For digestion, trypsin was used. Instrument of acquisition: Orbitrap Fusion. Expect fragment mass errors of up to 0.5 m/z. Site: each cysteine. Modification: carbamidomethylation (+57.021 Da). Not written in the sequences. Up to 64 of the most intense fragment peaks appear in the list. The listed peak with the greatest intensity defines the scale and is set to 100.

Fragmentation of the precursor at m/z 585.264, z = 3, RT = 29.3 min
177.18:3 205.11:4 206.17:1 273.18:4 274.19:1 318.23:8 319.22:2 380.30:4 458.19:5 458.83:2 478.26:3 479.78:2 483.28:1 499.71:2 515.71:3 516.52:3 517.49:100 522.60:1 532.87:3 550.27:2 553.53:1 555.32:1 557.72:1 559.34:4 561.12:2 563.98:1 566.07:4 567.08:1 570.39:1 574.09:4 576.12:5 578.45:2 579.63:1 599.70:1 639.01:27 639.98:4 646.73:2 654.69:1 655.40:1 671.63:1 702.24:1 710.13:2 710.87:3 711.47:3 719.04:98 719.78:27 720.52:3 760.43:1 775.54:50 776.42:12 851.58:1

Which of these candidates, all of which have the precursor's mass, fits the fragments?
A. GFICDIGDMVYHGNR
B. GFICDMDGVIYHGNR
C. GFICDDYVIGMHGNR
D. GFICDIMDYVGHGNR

Best fit: B
Matched fragment ions of the b and y series: 8 for A, 11 for B, 8 for C and 8 for D.

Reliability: confident, 99%
Fragment ions: 177.18: a2; 205.11: b2; 318.23: b3; 380.30: y6 2+; 458.19: y8 2+; 478.26: b4; 515.71: y9 2+; 517.49: y13 3+; 639.01: y11 2+; 719.04: y12 2+; 775.54: y13 2+